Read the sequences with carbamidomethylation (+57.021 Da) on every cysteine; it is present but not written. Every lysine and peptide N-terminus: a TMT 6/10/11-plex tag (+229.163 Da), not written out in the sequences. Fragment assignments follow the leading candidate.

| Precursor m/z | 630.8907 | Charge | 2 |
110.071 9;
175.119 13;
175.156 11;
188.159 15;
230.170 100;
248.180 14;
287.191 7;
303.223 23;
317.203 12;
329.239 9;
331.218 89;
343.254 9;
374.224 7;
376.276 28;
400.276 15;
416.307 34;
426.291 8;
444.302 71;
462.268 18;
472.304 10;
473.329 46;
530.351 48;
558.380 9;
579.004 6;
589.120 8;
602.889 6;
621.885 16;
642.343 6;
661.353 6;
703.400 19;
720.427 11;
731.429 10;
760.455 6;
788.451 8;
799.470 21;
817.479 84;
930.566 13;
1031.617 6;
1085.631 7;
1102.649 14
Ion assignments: 376.276 y1, 473.329 y2, 530.351 y3, 720.427 y4, 817.479 y5, 930.566 y6, 331.218 b1, 444.302 b2, 731.429 b4, 788.451 b5, 703.400 y4-17, 426.291 b2-18, 303.223 a1, 416.307 a2, 760.455 a5, 621.885 prec-18^2, 230.170 tag ion
Leading candidate: TLPW[Trp->Kynurenin]GPK
Probability correct: 0.90
Could also be: n/a
Modified residues: oxidation to kynurenine on W4 | Precursor error: +2.0 ppm | Matched intensity: 72% | Cleavages seen: 6 of 6 | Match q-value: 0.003 | Stretches of unproven order: none

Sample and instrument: The sample was prepared from Mus musculus. Sample details: strain: C57BL/6J; genotype: wild type. Proteolysis was carried out with trypsin. Data were collected on Orbitrap Fusion Lumos.